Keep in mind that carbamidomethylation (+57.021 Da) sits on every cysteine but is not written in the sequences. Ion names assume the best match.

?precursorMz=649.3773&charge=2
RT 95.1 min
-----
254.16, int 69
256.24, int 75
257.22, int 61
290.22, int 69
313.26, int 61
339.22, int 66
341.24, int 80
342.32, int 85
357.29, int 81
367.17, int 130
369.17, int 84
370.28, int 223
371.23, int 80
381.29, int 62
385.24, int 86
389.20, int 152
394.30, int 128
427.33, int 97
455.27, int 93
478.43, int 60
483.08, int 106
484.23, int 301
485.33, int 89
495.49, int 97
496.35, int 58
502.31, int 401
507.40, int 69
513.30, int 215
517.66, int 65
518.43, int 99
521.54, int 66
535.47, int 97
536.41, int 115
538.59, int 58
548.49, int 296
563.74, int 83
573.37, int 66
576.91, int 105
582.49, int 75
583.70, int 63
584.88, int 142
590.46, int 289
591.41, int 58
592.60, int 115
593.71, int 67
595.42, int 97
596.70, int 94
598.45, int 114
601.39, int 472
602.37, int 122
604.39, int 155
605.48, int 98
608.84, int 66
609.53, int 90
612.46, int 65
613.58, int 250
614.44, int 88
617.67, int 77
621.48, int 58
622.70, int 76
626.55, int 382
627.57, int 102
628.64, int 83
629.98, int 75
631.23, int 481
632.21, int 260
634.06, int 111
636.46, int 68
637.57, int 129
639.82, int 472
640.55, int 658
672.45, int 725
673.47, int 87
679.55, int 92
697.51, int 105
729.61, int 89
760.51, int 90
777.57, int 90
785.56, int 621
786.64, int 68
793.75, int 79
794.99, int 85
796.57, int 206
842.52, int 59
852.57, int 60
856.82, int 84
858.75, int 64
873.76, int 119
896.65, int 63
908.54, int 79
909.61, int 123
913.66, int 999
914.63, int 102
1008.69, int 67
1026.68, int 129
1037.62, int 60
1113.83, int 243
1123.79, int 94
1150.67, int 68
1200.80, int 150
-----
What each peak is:
290.22  y2
389.20  y3
502.31  y4
601.39  y5
672.45  y6
785.56  y7
913.66  y8
1026.68  y9
1113.83  y10
1200.80  y11
385.24  b4
513.30  b5
626.55  b6
697.51  b7
796.57  b8
909.61  b9
1123.79  b11
896.65  y8-17
254.16  b3-18
367.17  b4-18
357.29  a4
598.45  a6
640.55  precursor-18^2
602.37  y5 13C
627.57  b6 13C
673.47  y6 13C
786.64  y7 13C
914.63  y8 13C
Leading candidate: PSSIQLAVLVDR
Assignment confidence: near certain
Elemental formula: C57H100N16O18
Calculated monoisotopic mass: 1296.7402 Da
Matched intensity: 46%
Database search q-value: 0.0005
Protein match: Bifunctional protein PyrR (pyrR, P39765)

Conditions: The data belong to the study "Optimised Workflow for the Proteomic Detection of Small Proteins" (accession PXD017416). The sample material stems from Bacillus subtilis subsp. subtilis str. 168. The sample: strain: 168 trp+; material: cells; extract: trypsin digest; method: LTQ Orbitrap Elite, CID. Digestion was done with trypsin. Which fragmentation method? CID. Fragment tolerance: 0.5 m/z.